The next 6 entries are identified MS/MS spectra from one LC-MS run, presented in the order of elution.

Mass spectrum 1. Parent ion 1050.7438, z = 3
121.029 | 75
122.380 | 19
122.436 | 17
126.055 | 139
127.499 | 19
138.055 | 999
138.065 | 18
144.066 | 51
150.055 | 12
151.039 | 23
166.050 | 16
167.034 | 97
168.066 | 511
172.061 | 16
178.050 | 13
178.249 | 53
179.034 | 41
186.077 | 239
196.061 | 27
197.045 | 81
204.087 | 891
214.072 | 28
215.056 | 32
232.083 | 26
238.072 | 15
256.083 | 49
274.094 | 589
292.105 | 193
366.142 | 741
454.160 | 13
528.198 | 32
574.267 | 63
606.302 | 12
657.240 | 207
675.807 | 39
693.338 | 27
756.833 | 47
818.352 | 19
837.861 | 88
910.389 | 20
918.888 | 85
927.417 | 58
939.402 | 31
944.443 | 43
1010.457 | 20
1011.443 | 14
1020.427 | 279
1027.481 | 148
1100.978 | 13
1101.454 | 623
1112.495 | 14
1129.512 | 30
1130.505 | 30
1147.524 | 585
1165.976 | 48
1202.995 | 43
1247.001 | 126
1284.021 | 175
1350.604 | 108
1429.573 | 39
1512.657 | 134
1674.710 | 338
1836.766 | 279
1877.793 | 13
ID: HN(HexNAc4Hex5NeuAc2)STGC(cam)LR at M+1
Conf.: 90%
Molecular formula: C120H197N21O74S
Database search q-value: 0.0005
Protein match: Clusterin (CLU, P10909)
Annotated peaks:
ion	m/z
oxonium HexNAc fragment	138.055
oxonium HexNAc fragment	144.066
oxonium HexNAc-2H2O	168.066
oxonium HexNAc-H2O	186.077
oxonium HexNAc	204.087
oxonium NeuAc-H2O	274.094
oxonium NeuAc	292.105
oxonium HexHexNAc	366.142
oxonium Hex2HexNAc	528.198
Y1++	574.267
y5	606.302
oxonium HexHexNAcNeuAc	657.240
Y2++	675.807
y6	693.338
Y3++	756.833
Y4++	837.861
Y5++	918.888
Y0	944.443
Y1	1147.524
Y2	1350.604
Y3	1512.657
Y4	1674.710
Y5	1836.766

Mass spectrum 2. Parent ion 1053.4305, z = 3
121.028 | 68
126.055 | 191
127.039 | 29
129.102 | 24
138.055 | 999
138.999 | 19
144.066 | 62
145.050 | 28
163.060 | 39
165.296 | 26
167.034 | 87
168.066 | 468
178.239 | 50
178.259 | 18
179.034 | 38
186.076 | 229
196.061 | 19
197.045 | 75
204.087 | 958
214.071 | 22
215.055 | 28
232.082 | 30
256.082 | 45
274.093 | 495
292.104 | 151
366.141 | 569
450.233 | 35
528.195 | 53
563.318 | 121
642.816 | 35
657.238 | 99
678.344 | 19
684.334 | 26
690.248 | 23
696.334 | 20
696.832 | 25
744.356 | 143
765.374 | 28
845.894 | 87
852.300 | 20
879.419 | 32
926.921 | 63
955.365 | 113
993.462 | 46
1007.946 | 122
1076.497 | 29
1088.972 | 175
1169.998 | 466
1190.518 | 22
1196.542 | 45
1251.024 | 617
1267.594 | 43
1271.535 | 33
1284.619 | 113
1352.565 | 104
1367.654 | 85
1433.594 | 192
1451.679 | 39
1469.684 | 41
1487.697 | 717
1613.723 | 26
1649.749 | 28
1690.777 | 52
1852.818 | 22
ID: YKN(HexNAc3Hex6NeuAc1)NSDISSTR at M+1
Conf.: 90%
Molecular formula: C123H201N21O74
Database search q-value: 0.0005
Protein match: Immunoglobulin heavy constant mu (IGHM, P01871)
Annotated peaks:
ion	m/z
oxonium HexNAc fragment	138.055
oxonium HexNAc fragment	144.066
oxonium HexNAc-2H2O	168.066
oxonium HexNAc-H2O	186.076
oxonium HexNAc	204.087
oxonium NeuAc-H2O	274.093
oxonium NeuAc	292.104
oxonium HexHexNAc	366.141
y4	450.233
oxonium Hex2HexNAc	528.195
y5	563.318
Y0++	642.816
oxonium HexHexNAcNeuAc	657.238
y6	678.344
Y1++	744.356
y7	765.374
Y2++	845.894
y8	879.419
Y3++	926.921
y9	993.462
Y4++	1007.946
Y5++	1088.972
Y0	1284.619
Y1	1487.697
Y2	1690.777

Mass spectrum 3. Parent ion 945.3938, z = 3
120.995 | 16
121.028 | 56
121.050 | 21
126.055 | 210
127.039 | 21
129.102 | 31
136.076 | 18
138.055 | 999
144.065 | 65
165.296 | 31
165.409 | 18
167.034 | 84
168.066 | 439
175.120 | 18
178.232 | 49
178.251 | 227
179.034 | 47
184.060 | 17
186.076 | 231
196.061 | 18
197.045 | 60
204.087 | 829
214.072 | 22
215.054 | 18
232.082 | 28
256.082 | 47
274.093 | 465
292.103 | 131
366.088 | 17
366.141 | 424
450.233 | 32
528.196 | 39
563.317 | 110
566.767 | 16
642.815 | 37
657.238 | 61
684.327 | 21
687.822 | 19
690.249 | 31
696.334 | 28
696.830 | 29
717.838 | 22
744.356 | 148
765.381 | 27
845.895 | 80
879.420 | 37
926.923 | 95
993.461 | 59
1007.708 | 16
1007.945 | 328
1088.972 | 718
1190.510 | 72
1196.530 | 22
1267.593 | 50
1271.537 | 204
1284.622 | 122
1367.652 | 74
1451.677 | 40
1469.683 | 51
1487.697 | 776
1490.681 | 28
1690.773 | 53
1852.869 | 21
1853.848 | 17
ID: YKN(HexNAc3Hex4NeuAc1)NSDISSTR at M+1
Conf.: 90%
Molecular formula: C111H181N21O64
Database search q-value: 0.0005
Protein match: Immunoglobulin heavy constant mu (IGHM, P01871)
Annotated peaks:
ion	m/z
imm Y	136.076
oxonium HexNAc fragment	138.055
oxonium HexNAc fragment	144.065
oxonium HexNAc-2H2O	168.066
y1	175.120
oxonium HexNAc-H2O	186.076
oxonium HexNAc	204.087
oxonium NeuAc-H2O	274.093
oxonium NeuAc	292.103
oxonium HexHexNAc	366.141
y4	450.233
oxonium Hex2HexNAc	528.196
y5	563.317
Y0++	642.815
oxonium HexHexNAcNeuAc	657.238
Y1++	744.356
y7	765.381
Y2++	845.895
y8	879.420
Y3++	926.923
y9	993.461
Y4++	1007.945
Y5++	1088.972
Y0	1284.622
Y1	1487.697
Y2	1690.773

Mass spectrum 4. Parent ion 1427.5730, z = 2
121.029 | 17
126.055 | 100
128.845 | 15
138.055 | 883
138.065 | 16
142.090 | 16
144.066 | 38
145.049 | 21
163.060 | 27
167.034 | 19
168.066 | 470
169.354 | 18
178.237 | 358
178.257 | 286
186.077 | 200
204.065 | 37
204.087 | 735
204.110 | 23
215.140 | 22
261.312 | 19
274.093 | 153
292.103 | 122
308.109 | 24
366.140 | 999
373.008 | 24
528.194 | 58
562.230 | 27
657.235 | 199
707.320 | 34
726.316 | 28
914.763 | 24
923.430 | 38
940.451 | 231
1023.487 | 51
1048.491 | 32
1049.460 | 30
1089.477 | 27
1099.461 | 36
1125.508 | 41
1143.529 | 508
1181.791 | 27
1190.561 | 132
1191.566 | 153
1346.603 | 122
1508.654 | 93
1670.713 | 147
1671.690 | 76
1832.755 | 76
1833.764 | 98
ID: TLFC(cam)N(HexNAc4Hex5NeuAc1)ASK
Conf.: 90%
Molecular formula: C113H184N16O66S
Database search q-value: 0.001
Protein match: C4b-binding protein beta chain (C4BPB, P20851)
Annotated peaks:
ion	m/z
oxonium HexNAc fragment	138.055
oxonium HexNAc fragment	144.066
oxonium HexNAc-2H2O	168.066
oxonium HexNAc-H2O	186.077
oxonium HexNAc	204.087
b2	215.140
oxonium NeuAc-H2O	274.093
oxonium NeuAc	292.103
oxonium HexHexNAc	366.140
oxonium Hex2HexNAc	528.194
y5-NH3	562.230
oxonium HexHexNAcNeuAc	657.235
b6	707.320
y6	726.316
Y0	940.451
Y1	1143.529
Y2	1346.603
Y3	1508.654
Y4	1670.713
Y5	1832.755
Y5 isotope	1833.764

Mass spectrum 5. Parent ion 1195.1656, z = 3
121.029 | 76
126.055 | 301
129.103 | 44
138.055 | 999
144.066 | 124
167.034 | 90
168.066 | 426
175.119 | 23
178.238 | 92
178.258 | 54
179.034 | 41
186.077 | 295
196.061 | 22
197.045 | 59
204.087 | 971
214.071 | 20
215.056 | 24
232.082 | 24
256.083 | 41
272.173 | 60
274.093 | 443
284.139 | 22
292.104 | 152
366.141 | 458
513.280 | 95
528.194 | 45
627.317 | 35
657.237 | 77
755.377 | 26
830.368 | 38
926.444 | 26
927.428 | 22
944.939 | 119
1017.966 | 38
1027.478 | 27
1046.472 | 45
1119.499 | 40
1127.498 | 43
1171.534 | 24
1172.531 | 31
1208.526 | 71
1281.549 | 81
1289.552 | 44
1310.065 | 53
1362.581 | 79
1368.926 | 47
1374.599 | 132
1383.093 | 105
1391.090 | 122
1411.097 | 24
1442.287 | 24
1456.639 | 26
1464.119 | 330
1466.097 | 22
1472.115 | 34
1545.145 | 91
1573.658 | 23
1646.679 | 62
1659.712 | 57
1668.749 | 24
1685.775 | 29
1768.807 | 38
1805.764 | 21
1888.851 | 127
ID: KVIC(cam)TGPNDTSPGSPR plus an N-glycan near 1898 Da; its composition is open
Conf.: 90%
Annotated peaks:
ion	m/z
oxonium HexNAc fragment	138.055
oxonium HexNAc fragment	144.066
oxonium HexNAc-2H2O	168.066
y1	175.119
oxonium HexNAc-H2O	186.077
oxonium HexNAc	204.087
y2	272.173
oxonium NeuAc-H2O	274.093
oxonium NeuAc	292.104
oxonium HexHexNAc	366.141
y5	513.280
oxonium Hex2HexNAc	528.194
oxonium HexHexNAcNeuAc	657.237
Y1++	944.939
Y1+Fuc++	1017.966
y10	1027.478
Y4++	1208.526
Y5++	1289.552

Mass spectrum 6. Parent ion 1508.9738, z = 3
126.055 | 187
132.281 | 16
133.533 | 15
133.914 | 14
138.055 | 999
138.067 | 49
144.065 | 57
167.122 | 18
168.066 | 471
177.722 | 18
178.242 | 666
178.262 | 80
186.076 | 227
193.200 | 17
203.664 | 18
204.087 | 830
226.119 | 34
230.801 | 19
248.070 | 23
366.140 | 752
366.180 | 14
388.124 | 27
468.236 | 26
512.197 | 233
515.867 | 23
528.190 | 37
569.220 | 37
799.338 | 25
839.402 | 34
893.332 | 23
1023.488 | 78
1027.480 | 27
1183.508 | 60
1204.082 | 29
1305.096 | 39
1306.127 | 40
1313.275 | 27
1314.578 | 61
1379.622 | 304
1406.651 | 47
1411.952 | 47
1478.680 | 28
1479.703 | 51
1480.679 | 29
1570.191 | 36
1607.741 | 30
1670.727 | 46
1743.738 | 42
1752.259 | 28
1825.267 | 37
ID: NVSC(cam)PQLEVPVC(cam)PSGFQLSC(cam)K, glycosylated (about 2118 Da of glycan, composition uncertain), taking the precursor as the M+1 isotope peak
Conf.: 90%
Annotated peaks:
ion	m/z
oxonium HexNAc fragment	138.055
oxonium HexNAc fragment	144.065
oxonium HexNAc-2H2O	168.066
oxonium HexNAc-H2O	186.076
oxonium HexNAc	204.087
int(SC(cam))	248.070
oxonium HexHexNAc	366.140
oxonium HexHexNAcFuc	512.197
oxonium Hex2HexNAc	528.190
y7	839.402
y9	1023.488
b9	1027.480
y10	1183.508
Y1++	1305.096
y12	1379.622
Y2++	1406.651
b13	1480.679
y14	1607.741

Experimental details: The specimen is from Homo sapiens. Conditions of this sample: material: blood plasma, purified IgG; clinical group: benign prostatic hyperplasia; extract: HILIC N-glycopeptide enrichment. Proteins were cut into peptides with trypsin. Which instrument and fragmentation? Orbitrap Fusion Lumos and HCD.